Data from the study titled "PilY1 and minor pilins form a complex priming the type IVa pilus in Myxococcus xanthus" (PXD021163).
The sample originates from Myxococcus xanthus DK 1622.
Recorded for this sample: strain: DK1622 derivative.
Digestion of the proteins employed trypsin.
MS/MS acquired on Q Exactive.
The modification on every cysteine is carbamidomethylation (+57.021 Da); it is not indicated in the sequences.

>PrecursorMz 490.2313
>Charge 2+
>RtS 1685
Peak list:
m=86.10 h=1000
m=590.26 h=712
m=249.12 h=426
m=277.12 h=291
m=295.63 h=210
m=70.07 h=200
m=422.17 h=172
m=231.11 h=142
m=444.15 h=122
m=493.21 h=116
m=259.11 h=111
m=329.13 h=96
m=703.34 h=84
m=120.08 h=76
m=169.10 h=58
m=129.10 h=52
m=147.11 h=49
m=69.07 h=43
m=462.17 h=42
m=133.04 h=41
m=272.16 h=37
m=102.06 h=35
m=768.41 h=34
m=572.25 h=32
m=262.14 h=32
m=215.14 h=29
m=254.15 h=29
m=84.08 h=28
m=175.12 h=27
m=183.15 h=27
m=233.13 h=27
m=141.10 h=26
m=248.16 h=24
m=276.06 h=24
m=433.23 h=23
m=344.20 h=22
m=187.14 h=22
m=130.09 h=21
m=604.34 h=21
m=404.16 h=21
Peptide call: EFIPACDK (confidence 0.99)
Molecular formula: C43H66N10O14S
Calculated monoisotopic mass: 978.4481 Da
Precursor error: -0.0 ppm
Explained intensity: 88%
Bond coverage: 6 of 7
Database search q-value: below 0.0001
Organism: Myxococcus xanthus
Observed mass: 978.448 Da
Explained peaks:
- L/I immonium, 86.10
- y5, 590.26
- a2, 249.12
- b2, 277.12
- y5++, 295.63
- P immonium, 70.07
- y3, 422.17
- int PACD, 444.15
- y4, 493.21
- b2-H2O, 259.11
- int PAC, 329.13
- y6, 703.34
- F immonium, 120.08
- int PA, 169.10
- y1-H2O, 129.10
- y1, 147.11
- C(cam) immonium, 133.04
- a1, 102.06
- y5-H2O, 572.25
- y2, 262.14
- K-NH3 immonium, 84.08
- int PA-CO, 141.10
- int CD, 276.06
- y1-NH3, 130.09
- y3-H2O, 404.16